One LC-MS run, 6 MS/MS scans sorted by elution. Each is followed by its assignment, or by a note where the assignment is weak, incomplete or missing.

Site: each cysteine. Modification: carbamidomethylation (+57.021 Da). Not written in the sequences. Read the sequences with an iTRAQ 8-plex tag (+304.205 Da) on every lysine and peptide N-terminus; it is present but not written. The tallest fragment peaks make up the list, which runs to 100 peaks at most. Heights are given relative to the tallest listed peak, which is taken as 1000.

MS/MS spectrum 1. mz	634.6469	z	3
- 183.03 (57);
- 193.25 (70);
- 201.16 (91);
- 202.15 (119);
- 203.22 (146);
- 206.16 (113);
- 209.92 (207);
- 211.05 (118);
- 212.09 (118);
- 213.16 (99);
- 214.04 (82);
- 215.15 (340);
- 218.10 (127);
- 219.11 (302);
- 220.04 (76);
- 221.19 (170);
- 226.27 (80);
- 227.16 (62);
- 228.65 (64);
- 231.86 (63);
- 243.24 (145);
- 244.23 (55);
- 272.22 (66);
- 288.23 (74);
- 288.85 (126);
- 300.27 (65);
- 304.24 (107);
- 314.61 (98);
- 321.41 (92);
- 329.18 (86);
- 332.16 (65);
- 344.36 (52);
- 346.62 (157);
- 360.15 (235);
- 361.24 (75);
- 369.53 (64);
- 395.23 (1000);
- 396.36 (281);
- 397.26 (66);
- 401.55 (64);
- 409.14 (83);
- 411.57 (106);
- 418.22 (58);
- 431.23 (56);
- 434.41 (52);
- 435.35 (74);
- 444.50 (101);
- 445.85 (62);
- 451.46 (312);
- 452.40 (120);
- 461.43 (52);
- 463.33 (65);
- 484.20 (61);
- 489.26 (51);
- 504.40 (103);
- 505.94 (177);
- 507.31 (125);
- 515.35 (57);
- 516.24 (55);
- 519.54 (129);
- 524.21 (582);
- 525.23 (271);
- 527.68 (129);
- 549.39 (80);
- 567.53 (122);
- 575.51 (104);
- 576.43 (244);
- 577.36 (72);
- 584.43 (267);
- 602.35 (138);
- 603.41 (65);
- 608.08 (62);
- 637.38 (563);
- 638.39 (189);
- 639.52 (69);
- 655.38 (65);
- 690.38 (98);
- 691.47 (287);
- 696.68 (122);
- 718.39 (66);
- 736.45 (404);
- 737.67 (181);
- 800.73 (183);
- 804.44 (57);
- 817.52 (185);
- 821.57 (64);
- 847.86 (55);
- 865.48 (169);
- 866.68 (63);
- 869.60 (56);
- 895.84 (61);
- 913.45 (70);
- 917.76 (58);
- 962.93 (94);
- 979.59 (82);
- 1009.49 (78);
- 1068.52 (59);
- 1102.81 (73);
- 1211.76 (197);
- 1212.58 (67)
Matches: {"RDDGSW[Oxidation]EVIEGYR": "highly likely, 90%"}
Fragment matches:
m/z 288.85: b2^2
m/z 395.23: y3
m/z 396.36: y3 M+1
m/z 418.22: b5^2
m/z 461.43: b1
m/z 507.31: y4-NH3
m/z 519.54: b6^2
m/z 524.21: y4
m/z 525.23: y4 M+1
m/z 576.43: b2
m/z 577.36: b2 M+1
m/z 637.38: y5
m/z 638.39: y5 M+1
m/z 691.47: b3
m/z 718.39: y6-H2O
m/z 736.45: y6
m/z 817.52: b5-H2O
m/z 865.48: y7
m/z 866.68: y7 M+1
m/z 1211.76: y10
m/z 1212.58: y10 M+1

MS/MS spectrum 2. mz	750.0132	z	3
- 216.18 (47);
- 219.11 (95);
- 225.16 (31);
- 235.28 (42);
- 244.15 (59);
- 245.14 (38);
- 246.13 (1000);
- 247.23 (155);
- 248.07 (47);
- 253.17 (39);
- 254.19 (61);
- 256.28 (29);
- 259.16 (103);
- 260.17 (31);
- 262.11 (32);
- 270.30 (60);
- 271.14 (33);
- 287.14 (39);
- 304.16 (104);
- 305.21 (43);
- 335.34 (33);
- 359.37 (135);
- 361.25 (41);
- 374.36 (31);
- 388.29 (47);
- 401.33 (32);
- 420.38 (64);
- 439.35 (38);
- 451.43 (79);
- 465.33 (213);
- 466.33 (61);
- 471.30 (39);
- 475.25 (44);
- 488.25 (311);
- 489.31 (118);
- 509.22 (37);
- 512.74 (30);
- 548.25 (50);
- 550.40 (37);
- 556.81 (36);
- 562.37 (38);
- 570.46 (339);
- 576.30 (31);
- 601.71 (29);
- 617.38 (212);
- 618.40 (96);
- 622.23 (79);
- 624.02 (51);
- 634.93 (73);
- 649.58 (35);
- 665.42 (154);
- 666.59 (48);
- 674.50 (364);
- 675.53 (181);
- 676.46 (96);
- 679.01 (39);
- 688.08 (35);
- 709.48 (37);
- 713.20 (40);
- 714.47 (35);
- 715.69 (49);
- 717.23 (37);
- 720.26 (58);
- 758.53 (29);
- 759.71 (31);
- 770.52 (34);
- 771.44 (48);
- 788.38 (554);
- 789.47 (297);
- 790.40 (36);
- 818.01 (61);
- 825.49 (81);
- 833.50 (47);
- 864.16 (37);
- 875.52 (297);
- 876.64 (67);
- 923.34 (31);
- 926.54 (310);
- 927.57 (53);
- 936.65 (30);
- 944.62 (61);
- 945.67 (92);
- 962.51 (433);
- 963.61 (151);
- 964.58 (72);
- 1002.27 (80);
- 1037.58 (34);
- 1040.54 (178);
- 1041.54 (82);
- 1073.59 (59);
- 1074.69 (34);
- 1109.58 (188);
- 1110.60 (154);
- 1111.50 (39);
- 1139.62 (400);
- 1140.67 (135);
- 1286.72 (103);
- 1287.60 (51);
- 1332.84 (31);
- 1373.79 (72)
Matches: {"CAECTNVFSSGGGEELAR": "almost certain, 99%"}
Fragment matches:
m/z 246.13: y2
m/z 359.37: y3
m/z 465.33: b1
m/z 466.33: b1 M+1
m/z 471.30: y4-NH3
m/z 488.25: y4
m/z 489.31: y4 M+1
m/z 570.46: b7^2
m/z 617.38: y5
m/z 618.40: y5 M+1
m/z 665.42: b3
m/z 666.59: b3 M+1
m/z 674.50: y6
m/z 675.53: y6 M+1
m/z 714.47: y7-NH3
m/z 771.44: y8-NH3
m/z 788.38: y8
m/z 789.47: y8 M+1
m/z 825.49: b4
m/z 875.52: y9
m/z 876.64: y9 M+1
m/z 926.54: b5
m/z 927.57: b5 M+1
m/z 945.67: b15^2
m/z 962.51: y10
m/z 963.61: y10 M+1
m/z 1002.27: b16^2
m/z 1037.58: b17^2
m/z 1040.54: b6
m/z 1041.54: b6 M+1
m/z 1109.58: y11
m/z 1110.60: y11 M+1
m/z 1139.62: b7
m/z 1140.67: b7 M+1
m/z 1286.72: b8
m/z 1287.60: b8 M+1
m/z 1373.79: b9

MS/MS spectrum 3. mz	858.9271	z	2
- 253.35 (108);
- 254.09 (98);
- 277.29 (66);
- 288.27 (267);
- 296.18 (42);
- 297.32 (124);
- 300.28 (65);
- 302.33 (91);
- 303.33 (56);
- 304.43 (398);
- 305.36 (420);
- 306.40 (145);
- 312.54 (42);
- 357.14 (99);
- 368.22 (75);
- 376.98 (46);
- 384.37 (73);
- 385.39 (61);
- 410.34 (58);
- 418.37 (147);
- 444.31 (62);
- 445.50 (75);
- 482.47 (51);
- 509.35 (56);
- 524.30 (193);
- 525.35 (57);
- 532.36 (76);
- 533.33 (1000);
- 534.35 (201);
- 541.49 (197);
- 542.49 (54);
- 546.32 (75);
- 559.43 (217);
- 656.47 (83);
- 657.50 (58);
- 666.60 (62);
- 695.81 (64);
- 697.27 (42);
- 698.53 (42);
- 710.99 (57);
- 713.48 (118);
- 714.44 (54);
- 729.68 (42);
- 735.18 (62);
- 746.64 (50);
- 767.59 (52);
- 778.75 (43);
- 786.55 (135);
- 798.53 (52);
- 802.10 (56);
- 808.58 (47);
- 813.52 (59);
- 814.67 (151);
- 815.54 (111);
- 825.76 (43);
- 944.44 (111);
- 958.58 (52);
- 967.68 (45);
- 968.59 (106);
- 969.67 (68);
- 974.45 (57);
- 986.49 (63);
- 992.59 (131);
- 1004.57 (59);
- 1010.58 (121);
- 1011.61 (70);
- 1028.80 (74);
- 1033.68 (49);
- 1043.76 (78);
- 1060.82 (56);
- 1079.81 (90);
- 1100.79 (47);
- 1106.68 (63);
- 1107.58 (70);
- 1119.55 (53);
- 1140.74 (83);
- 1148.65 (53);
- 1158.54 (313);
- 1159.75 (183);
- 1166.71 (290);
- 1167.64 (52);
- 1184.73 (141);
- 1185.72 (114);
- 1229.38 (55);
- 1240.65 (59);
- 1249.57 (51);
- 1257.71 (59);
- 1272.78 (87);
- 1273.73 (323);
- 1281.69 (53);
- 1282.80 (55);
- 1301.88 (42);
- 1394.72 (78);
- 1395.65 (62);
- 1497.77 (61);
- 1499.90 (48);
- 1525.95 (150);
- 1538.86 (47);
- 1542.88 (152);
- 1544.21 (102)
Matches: {"LDYW[Dioxidation]EDDLRR": "highly likely, 90%"}
Fragment matches:
m/z 418.37: b1
m/z 444.31: y3
m/z 533.33: b2
m/z 534.35: b2 M+1
m/z 541.49: y4-H2O
m/z 559.43: y4
m/z 656.47: y5-H2O
m/z 786.55: y6-NH3
m/z 1004.57: y7-NH3
m/z 1043.76: b5
m/z 1140.74: b6-H2O
m/z 1158.54: b6
m/z 1166.71: y8-H2O
m/z 1184.73: y8
m/z 1185.72: y8 M+1
m/z 1273.73: b7
m/z 1281.69: y9-H2O
m/z 1542.88: b9

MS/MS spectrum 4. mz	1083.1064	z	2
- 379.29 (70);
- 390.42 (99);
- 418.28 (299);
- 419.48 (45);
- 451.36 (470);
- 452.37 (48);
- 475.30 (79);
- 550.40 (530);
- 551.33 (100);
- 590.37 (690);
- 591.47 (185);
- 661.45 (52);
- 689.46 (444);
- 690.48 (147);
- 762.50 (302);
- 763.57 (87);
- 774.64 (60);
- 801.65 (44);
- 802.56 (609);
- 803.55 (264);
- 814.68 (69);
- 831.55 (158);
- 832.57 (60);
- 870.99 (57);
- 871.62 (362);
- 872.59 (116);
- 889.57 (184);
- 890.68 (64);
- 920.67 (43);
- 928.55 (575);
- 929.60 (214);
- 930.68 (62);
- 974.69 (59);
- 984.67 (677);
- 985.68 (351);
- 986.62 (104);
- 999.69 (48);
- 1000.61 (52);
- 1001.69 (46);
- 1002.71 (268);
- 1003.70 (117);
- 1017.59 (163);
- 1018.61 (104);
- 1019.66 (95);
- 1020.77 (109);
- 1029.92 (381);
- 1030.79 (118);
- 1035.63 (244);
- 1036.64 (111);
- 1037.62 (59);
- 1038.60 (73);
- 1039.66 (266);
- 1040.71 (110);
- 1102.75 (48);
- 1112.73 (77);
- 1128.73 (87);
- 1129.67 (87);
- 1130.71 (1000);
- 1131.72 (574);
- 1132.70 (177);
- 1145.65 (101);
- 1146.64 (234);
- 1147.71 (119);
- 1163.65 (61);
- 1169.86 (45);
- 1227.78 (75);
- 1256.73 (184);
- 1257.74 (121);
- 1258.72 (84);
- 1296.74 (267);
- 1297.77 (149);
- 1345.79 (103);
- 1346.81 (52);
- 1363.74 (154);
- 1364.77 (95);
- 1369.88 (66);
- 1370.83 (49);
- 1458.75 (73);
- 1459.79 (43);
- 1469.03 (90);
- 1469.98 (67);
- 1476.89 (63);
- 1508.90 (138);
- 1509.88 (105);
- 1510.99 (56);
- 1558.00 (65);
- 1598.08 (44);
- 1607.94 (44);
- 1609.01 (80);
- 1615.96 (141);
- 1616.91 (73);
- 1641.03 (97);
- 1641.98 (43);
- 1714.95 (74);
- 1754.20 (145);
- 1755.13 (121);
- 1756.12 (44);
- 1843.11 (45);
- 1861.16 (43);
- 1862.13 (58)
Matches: {"LGDVISIQP[Oxidation]CPDVK": "about even, 45%", "LGDVISIQPCP[Oxidation]DVK": "less likely, 30%"}
Fragment matches for the first candidate:
m/z 390.42: a1
m/z 418.28: b1
m/z 451.36: y1
m/z 452.37: y1 M+1
m/z 475.30: b2
m/z 550.40: y2
m/z 551.33: y2 M+1
m/z 590.37: b3
m/z 591.47: b3 M+1
m/z 661.45: a4
m/z 689.46: b4
m/z 690.48: b4 M+1
m/z 762.50: y4
m/z 763.57: y4 M+1
m/z 774.64: a5
m/z 802.56: b5
m/z 803.55: b5 M+1
m/z 871.62: b6-H2O
m/z 872.59: b6-H2O M+1
m/z 889.57: b6
m/z 890.68: b6 M+1
m/z 974.69: a7
m/z 984.67: b7-H2O
m/z 985.68: b7-H2O M+1
m/z 1002.71: b7
m/z 1003.70: b7 M+1
m/z 1017.59: y6-H2O
m/z 1035.63: y6
m/z 1036.64: y6 M+1
m/z 1102.75: a8
m/z 1112.73: b8-H2O
m/z 1130.71: b8
m/z 1131.72: b8 M+1
m/z 1145.65: y7-H2O
m/z 1146.64: y7-NH3
m/z 1147.71: y7-NH3 M+1
m/z 1163.65: y7
m/z 1345.79: y9-H2O
m/z 1363.74: y9
m/z 1364.77: y9 M+1
m/z 1458.75: y10-H2O
m/z 1476.89: y10
m/z 1558.00: y11-H2O
m/z 1615.96: b12
m/z 1616.91: b12 M+1
m/z 1714.95: b13

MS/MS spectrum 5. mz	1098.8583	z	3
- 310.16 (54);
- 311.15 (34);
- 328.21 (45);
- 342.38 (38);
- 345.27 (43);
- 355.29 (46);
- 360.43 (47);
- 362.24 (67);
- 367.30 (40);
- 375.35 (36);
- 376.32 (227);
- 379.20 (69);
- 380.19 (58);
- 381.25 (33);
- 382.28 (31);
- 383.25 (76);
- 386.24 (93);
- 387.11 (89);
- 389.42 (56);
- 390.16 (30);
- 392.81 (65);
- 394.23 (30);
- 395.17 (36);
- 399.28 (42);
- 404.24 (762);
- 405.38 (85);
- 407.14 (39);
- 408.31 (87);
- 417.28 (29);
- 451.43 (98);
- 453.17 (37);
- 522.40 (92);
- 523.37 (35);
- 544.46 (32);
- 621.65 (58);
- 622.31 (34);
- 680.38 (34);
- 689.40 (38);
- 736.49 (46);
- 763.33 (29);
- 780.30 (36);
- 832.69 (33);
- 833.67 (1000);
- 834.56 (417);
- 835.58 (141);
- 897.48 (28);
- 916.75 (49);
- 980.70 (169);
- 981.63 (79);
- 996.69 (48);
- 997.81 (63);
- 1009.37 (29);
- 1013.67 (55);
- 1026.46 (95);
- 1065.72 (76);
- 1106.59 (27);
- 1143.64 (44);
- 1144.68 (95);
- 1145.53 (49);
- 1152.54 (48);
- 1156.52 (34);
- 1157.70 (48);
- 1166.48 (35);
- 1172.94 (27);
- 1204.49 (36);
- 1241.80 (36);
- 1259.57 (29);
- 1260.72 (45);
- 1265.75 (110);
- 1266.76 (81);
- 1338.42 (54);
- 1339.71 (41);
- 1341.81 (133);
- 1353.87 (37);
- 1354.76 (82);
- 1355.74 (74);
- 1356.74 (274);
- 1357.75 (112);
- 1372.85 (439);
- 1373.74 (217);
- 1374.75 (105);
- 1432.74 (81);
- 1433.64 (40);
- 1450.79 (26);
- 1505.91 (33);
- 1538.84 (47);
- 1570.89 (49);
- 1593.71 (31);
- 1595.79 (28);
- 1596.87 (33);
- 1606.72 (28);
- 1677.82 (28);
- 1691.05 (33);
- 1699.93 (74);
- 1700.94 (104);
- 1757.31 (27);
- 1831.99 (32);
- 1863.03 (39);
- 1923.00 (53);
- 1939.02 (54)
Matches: {"VLYCGVCSLP[Oxidation]TEYCEYM[Oxidation]PDVAK": "more likely than not, 70%"}
Fragment matches:
m/z 376.32: a1
m/z 404.24: b1
m/z 405.38: b1 M+1
m/z 451.43: y1
m/z 522.40: y2
m/z 523.37: y2 M+1
m/z 621.65: y3
m/z 680.38: b3
m/z 736.49: y4
m/z 833.67: y5
m/z 834.56: y5 M+1
m/z 897.48: b5
m/z 980.70: y6
m/z 981.63: y6 M+1
m/z 996.69: b6
m/z 1026.46: y14^2
m/z 1143.64: y7
m/z 1156.52: b7
m/z 1356.74: b9
m/z 1357.75: b9 M+1
m/z 1432.74: y9
m/z 1433.64: y9 M+1
m/z 1570.89: b11
m/z 1595.79: y10
m/z 1596.87: y10 M+1
m/z 1699.93: b12
m/z 1863.03: b13
m/z 1939.02: y13

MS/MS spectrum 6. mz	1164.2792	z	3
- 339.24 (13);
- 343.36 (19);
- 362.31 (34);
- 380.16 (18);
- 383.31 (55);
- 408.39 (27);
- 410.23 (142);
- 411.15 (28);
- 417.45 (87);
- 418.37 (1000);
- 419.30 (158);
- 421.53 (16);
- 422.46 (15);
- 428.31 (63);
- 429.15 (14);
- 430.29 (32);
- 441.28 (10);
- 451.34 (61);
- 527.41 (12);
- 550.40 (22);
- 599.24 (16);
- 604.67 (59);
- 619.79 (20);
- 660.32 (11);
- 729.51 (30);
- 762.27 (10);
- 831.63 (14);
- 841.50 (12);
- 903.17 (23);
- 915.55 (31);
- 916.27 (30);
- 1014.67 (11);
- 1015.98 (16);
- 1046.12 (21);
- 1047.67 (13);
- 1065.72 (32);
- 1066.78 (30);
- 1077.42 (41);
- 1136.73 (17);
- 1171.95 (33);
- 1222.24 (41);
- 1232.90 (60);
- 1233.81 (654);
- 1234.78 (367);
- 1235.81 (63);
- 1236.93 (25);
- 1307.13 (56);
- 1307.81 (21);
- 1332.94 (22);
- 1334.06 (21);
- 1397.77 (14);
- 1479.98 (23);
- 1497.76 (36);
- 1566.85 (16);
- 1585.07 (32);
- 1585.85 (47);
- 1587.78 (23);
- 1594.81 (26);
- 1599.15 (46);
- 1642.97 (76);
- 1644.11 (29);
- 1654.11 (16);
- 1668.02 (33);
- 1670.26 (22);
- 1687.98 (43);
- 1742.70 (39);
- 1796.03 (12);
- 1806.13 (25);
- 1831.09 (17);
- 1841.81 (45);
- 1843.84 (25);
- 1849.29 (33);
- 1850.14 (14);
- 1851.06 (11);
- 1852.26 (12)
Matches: {"IVSSASTDLQDYTYYFVPAPW[Dioxidation]LSVK": "highly likely, 85%"}
Fragment matches:
m/z 418.37: b1
m/z 419.30: b1 M+1
m/z 451.34: y1
m/z 550.40: y2
m/z 604.67: b3
m/z 916.27: b14-H2O^2
m/z 1233.81: y8
m/z 1234.78: y8 M+1
m/z 1332.94: y9
m/z 1334.06: y9 M+1
m/z 1479.98: y10
m/z 1585.07: b12
m/z 1642.97: y11
m/z 1644.11: y11 M+1
m/z 1668.02: b13-H2O
m/z 1806.13: y12

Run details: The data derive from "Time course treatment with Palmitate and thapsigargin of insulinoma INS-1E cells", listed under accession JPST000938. The sample originates from Rattus rattus. Digestion enzyme: trypsin. The spectra come from LTQ Orbitrap Velos, and fragmentation was by CID. Fragment tolerance: 0.5 m/z.